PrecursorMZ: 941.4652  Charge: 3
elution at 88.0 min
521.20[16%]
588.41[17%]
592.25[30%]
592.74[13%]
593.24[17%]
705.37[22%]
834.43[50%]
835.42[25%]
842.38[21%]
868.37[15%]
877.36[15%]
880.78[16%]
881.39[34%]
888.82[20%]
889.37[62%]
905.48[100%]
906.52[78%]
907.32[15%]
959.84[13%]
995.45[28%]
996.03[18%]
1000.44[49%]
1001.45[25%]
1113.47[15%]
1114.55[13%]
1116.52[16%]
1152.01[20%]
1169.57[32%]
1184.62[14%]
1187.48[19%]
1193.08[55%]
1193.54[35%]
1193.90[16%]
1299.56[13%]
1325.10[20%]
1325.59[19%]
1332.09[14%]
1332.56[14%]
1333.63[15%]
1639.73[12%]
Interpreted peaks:
m/z 521.20: y4
m/z 592.25: y5
m/z 705.37: y6
m/z 842.38: y7
m/z 1000.44: y9
m/z 1113.47: y10
m/z 1184.62: y11
m/z 592.74: y11(2+)
m/z 1299.56: y12
m/z 959.84: y18(2+)
m/z 995.45: y19(2+)
m/z 588.41: b3
m/z 834.43: b5
m/z 905.48: b6
m/z 1116.52: b19(2+)
m/z 1152.01: b20(2+)
m/z 1187.48: b21(2+)
m/z 1325.10: b23(2+)
m/z 835.42: b5+i
m/z 1001.45: y9+i
m/z 1114.55: y10+i
Proposed peptide: (tmtpro)-GLIMDAPGTSFEDALGTHLAAC(cam)DR
ID confidence: very strong
Other candidates: none
Modified residues: a TMTpro tag on the N-terminus and carbamidomethylation on C22
Calculated mass: 2821.3700 Da
Mass error: +1.4 ppm
Intensity explained: 52%
Bond coverage: 13 of 23
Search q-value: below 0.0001
From protein: Enoyl-CoA hydratase/isomerase (KY5_6274, A0A291QI78)

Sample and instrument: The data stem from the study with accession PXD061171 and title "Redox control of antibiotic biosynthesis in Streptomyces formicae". The sample material stems from Streptomyces formicae. Sample conditions: material: whole-cell biomass; medium: SFM agar; time: 5 days growth. Digestion enzyme: trypsin. The instrument was Orbitrap Eclipse, and the fragmentation method was CID. Low-resolution MS/MS; allow 0.5 m/z on fragment masses.